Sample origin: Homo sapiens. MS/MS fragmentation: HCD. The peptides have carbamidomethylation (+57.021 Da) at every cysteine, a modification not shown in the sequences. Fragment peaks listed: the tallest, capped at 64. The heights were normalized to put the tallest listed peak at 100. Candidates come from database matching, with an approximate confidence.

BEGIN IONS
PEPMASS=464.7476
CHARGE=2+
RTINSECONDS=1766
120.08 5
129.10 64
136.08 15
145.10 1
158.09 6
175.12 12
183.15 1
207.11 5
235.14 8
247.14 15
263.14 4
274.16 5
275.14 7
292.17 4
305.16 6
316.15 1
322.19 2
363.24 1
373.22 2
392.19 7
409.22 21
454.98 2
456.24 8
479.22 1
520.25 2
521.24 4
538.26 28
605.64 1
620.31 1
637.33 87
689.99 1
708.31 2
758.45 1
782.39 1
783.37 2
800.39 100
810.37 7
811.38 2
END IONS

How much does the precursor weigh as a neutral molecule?
Mass (neutral) 927.481 Da, computed as (m/z − 1.00728) × 2.

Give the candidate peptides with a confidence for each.
KYVESFR - high, 99%

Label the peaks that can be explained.
800.39 y6 | 637.33 y5 | 538.26 y4 | 409.22 y3 | 136.08 imm. Y | 175.12 y1 | 235.14 int YV-28 | 456.24 parent-17^2+ | 392.19 y3-17 | 275.14 b2-17 | 305.16 y2-17 | 158.09 y1-17 | 120.08 imm. F | 274.16 b2-18 | 292.17 b2 | 263.14 int YV | 520.25 y4-18 | 322.19 y2 | 373.22 b3-18 | 782.39 y6-18 | 316.15 int VES | 363.24 a3

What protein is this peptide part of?
Histamine N-methyltransferase (HNMT, P50135), residues 14 to 20.

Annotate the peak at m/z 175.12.
That peak, m/z 175.12, is y1: the last residue (R), charge 1+.

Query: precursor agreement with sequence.
The m/z calculates to 464.7480, so the error is -0.8 ppm.